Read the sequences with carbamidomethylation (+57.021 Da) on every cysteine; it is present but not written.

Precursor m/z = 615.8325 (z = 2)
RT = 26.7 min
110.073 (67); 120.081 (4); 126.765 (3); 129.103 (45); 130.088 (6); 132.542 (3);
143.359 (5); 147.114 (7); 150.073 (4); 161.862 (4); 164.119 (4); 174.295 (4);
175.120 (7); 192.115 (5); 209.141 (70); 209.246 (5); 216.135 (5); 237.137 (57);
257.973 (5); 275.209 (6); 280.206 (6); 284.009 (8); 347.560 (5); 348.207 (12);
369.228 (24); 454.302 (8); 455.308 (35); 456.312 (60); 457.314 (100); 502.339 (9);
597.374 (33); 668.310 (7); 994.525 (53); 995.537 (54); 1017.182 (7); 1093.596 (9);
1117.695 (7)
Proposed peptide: HVFTEDNLKK
Conf.: very strong, 99%
Modifications: none; Calculated mass: 1229.6404 Da; Explained intensity: 51%; Neutral mass: 1229.650 Da; Order taken from the database: F3-D6, N7-L8
Peak labels: imm. H at 110.073, imm. F at 120.081, y_1-H2O at 129.103, y_1-NH3 at 130.088, y_1 at 147.114, a_2 at 209.141, b_2 at 237.137, y_2 at 275.209, y_4 at 502.339, y_8 at 994.525, y_8 iso1 at 995.537, y_9 at 1093.596

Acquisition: Sampled organism(s): Homo sapiens. Precursor fragmentation: HCD.